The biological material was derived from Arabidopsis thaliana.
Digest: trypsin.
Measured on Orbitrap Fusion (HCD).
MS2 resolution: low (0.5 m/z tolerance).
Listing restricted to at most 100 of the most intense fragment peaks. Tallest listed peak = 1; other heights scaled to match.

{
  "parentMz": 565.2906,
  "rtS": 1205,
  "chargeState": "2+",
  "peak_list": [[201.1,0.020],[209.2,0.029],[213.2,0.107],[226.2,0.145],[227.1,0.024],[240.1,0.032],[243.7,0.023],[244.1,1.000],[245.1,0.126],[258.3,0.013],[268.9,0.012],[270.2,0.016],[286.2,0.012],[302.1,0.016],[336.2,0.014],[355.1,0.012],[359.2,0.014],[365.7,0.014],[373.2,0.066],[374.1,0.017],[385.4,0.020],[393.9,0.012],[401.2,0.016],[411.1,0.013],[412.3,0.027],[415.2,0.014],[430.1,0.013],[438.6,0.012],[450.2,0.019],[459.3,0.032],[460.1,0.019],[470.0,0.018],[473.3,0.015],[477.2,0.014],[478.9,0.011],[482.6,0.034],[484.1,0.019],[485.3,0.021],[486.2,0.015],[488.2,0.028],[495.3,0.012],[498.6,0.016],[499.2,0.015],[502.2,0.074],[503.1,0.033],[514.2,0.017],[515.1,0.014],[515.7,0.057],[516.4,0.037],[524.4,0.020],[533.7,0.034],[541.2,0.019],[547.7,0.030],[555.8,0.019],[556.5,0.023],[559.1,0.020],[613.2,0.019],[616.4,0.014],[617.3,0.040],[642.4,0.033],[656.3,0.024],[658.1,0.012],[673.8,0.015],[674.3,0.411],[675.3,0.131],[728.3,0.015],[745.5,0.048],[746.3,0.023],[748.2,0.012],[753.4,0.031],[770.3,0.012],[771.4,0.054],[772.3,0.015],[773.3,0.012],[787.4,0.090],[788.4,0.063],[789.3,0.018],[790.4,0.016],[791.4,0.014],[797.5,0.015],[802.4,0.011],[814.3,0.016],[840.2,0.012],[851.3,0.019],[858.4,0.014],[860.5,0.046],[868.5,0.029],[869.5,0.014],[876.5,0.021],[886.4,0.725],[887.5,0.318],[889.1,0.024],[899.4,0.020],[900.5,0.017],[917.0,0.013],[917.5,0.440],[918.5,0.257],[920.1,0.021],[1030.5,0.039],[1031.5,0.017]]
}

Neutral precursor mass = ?
The calculation (m/z − 1.00728) × 2 returns 1128.567 Da.

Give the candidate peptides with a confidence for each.
* VIGDEKEDPK	99%

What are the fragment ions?
- 213.2: b2
- 226.2: y2-H2O
- 244.1: y2
- 373.2: y6^2
- 459.3: y8^2
- 488.2: y4
- 642.4: b6
- 745.5: y6
- 746.3: y6 iso1
- 753.4: b7-H2O
- 771.4: b7
- 772.3: b7 iso1
- 860.5: y7
- 868.5: b8-H2O
- 869.5: b8-H2O iso1
- 886.4: b8
- 887.5: b8 iso1
- 917.5: y8
- 918.5: y8 iso1
- 1030.5: y9
- 1031.5: y9 iso1

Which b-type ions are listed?
b2, b6, b7 and b8.